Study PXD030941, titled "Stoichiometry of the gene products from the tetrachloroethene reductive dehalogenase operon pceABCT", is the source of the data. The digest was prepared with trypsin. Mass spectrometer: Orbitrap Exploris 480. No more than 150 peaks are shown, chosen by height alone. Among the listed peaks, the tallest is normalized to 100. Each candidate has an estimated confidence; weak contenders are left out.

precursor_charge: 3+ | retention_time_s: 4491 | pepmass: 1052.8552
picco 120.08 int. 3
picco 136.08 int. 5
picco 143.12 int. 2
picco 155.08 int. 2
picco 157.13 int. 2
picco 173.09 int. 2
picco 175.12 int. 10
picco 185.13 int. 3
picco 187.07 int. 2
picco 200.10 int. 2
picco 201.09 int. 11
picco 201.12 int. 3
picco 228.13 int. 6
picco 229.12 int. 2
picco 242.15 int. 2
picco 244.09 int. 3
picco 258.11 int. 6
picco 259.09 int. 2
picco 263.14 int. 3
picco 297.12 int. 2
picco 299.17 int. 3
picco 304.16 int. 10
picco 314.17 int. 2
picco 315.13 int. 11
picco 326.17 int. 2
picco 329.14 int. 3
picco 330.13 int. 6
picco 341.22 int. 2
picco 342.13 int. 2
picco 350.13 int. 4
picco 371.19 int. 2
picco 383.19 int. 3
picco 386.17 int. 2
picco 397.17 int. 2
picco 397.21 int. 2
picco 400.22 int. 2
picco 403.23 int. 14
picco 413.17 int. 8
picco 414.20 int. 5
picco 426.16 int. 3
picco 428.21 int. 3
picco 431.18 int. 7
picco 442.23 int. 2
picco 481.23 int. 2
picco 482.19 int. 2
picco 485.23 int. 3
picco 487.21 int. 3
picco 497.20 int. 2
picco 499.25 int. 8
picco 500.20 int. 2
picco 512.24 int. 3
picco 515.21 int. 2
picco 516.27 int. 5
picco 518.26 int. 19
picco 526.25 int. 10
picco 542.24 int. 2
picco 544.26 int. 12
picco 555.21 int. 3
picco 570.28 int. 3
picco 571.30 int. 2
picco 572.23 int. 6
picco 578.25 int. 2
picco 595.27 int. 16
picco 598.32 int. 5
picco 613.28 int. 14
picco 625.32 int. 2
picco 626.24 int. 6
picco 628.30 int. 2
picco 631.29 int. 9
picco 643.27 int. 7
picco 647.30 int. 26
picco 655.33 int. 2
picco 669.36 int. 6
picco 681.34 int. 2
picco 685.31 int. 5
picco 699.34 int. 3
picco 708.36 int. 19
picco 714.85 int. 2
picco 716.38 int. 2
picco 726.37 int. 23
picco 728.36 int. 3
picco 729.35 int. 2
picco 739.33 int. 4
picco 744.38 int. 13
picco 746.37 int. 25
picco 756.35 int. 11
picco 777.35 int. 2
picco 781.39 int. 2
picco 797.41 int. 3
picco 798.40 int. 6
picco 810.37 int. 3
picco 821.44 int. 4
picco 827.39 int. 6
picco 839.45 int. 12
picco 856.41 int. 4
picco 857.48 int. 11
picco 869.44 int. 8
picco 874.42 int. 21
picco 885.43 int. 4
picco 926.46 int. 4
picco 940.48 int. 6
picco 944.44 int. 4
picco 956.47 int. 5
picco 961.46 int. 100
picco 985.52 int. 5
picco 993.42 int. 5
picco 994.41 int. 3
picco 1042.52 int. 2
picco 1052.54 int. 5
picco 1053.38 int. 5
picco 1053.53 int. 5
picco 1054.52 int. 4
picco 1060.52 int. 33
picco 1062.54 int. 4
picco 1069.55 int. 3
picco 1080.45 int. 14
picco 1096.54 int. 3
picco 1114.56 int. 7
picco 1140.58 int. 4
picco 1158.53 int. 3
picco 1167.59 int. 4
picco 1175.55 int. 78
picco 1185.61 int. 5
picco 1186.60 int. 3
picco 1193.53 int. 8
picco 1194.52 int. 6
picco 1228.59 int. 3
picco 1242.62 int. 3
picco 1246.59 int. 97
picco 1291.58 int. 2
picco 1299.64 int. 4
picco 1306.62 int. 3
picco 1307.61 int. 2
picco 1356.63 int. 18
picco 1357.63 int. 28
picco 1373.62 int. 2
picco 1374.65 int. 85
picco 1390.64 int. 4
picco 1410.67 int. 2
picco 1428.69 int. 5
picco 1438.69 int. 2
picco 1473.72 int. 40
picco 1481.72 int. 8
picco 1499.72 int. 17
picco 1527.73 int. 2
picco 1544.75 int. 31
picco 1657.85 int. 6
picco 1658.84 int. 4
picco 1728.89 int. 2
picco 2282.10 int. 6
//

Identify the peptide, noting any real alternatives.
AEETLSLIQEAGGEALAVQADVSQVEDVER, probability 99%

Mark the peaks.
961.46 y8 | 1246.59 y11 | 1374.65 y12 | 1175.55 y10 | 1473.72 y13 | 1060.52 y9 | 1544.75 y14 | 1357.63 y12-17 | 647.30 y5 | 746.37 y6 | 726.37 b7-18 | 874.42 y7 | 518.26 y4 | 1356.63 y12-18 | 1499.72 b15 | 403.23 y3 | 613.28 b6-18 | 744.38 b7 | 839.45 b8-18 | 544.26 b5 | 201.09 b2 | 315.13 int QAD | 175.12 y1 | 304.16 y2 | 526.25 b5-18 | 631.29 b6 | 413.17 b4-18 | 1481.72 b15-18 | 1114.56 b10 | 431.18 b4 | 2282.10 y22-18 | 228.13 int VQ | 258.11 int QE | 330.13 b3 | 1657.85 y15 | 985.52 b9 | 414.20 int VQAD | 1185.61 b11 | 1428.69 b14 | 516.27 a5 | 1299.64 b13 | 1167.59 b11-18 | 856.41 y7-18 | 201.12 int LS | 299.17 int AVQ | 1158.53 y10-17 | 1228.59 y11-18 | 329.14 int QEA | 185.13 int AL | 1242.62 b12 | 1096.54 b10-18 | 244.09 int GGE | 728.36 y6-18 | 1042.52 y9-18 | 187.07 int GE | 1527.73 y14-17 | 200.10 int QA | 371.19 int IQE | 173.09 a2 | 386.17 int QEAG | 1410.67 b14-18 | 481.23 y8^2 | 229.12 int VE | 442.23 int IQEA | 242.15 int IQ | 716.38 a7 | 314.17 int EAL | 259.09 int EE | 157.13 int AL-28

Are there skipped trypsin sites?
No site was missed.